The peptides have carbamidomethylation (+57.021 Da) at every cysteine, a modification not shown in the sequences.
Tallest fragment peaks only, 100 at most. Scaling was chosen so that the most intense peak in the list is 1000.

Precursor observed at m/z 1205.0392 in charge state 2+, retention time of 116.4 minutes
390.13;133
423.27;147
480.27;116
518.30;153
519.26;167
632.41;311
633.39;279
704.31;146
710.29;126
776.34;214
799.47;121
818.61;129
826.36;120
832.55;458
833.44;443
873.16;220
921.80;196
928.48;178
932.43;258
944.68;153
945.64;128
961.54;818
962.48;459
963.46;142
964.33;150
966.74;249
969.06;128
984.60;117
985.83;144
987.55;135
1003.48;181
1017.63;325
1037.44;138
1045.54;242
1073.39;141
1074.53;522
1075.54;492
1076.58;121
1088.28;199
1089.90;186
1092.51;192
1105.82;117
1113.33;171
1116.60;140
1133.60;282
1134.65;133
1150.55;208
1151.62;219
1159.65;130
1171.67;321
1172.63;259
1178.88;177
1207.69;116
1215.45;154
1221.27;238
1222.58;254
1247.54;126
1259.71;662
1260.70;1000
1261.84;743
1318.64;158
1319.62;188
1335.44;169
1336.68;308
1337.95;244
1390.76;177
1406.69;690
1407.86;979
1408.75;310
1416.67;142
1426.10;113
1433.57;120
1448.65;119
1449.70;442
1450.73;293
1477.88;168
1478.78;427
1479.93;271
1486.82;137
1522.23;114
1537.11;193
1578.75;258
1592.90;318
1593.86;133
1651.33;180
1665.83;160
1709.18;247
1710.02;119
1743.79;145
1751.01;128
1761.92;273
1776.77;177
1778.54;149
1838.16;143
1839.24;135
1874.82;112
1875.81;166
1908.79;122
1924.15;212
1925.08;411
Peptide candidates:
1. INEESEDDAFANIESILEYAH (99%)
Elemental formula: C104H153N25O41
Share of listed intensity explained: 26%
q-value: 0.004
From protein: ABC transporter ATP binding protein (mhp611, Q5ZZU6)
Residues: 709-729
Taxon: Mesomycoplasma hyopneumoniae
Measured neutral mass: 2408.064 Da
Order taken from the database: I1-E4, S5-D7, A11-N12, S15-I16, Y19-H21
Labelled peaks: 390.13 y3 +YAH; 519.26 y4 +E; 632.41 y5 +L; 832.55 y7 +SI; 961.54 y8 +E; 1074.53 y9 +I; 1259.71 y11 +AN; 1406.69 y12 +F; 1477.88 y13 +A; 1592.90 y14 +D; 1924.15 y17 +SED; 932.43 b8; 1003.48 b9 +A; 1150.55 b10 +F; 1335.44 b12 +AN; 1448.65 b13 +I; 799.47 b7-18; 1318.64 b12-17; 962.48 y8 M+1; 1593.86 y14 M+1

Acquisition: Organisms in this study: Mesomycoplasma hyopneumoniae 232 and Mycoplasma feriruminatoris. The sample: strain: 232; material: cells; medium: Hayflick medium without glucose with 0.5% sodium pyruvate; time: 48 h growth. Digestion of the proteins employed trypsin. Peptides were fragmented with CID and the spectra were recorded on LTQ Orbitrap Velos. The fragment scans are low resolution (about ±0.5 m/z).